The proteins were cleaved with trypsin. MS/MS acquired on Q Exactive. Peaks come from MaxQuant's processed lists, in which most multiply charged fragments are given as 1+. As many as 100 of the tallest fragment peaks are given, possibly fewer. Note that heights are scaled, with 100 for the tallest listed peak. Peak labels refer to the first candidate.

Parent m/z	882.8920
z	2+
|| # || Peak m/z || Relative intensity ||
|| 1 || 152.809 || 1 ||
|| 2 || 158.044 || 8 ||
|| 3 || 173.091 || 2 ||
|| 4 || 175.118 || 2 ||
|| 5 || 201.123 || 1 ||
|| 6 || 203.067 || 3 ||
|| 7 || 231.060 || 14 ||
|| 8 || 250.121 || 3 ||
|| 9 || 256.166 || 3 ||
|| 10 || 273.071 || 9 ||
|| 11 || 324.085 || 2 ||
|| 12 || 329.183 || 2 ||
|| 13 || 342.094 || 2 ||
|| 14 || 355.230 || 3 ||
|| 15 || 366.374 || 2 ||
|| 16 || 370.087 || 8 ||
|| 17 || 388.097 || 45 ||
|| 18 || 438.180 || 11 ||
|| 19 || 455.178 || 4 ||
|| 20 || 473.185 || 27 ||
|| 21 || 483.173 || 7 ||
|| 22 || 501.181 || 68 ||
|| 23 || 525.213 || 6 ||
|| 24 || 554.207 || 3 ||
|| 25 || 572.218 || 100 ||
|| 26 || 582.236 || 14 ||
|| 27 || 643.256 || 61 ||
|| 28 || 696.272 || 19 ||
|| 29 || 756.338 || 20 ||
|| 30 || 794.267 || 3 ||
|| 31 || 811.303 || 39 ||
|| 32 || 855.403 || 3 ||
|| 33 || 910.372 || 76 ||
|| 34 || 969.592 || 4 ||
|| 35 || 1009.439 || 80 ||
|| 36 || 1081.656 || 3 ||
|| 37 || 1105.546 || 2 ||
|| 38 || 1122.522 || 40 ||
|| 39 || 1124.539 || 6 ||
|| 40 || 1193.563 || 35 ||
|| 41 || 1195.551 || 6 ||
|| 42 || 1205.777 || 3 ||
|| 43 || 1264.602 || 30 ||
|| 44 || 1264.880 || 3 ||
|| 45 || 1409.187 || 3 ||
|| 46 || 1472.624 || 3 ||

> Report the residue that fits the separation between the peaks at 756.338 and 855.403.
A residue mass of 99.068, that of valine (V), matches the observed gap of 99.065.

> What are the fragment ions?
250.12	y2 +CK
438.18	y4 +GM
525.21	y5 +S
582.24	y6 +G
696.27	y7 +N
811.30	y8 +D
910.37	y9 +V
1009.44	y10 +V
1122.52	y11 +L
1193.56	y12 +A
1264.60	y13 +A
158.04	b1 +[Acetyl]-D
273.07	b2 +D
388.10	b3 +D
501.18	b4 +I
572.22	b5 +A
643.26	b6 +A
756.34	b7 +L
855.40	b8 +V
370.09	b3-H2O
483.17	b4-H2O
554.21	b5-H2O
473.19	a4
203.07	int DD-CO
231.06	int DD
256.17	int IAA
355.23	int AALV

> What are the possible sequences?
1. [Acetyl]-DDDIAALVVDNGSGMCK - confident, 99%

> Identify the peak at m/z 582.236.
mz=582.236; ion=y6; description=the last 6 residues (GSGMCK), charge 1+

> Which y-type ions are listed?
y2, y4, y5, y6, y7, y8, y9, y10, y11, y12 and y13.

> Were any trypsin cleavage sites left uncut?
Zero.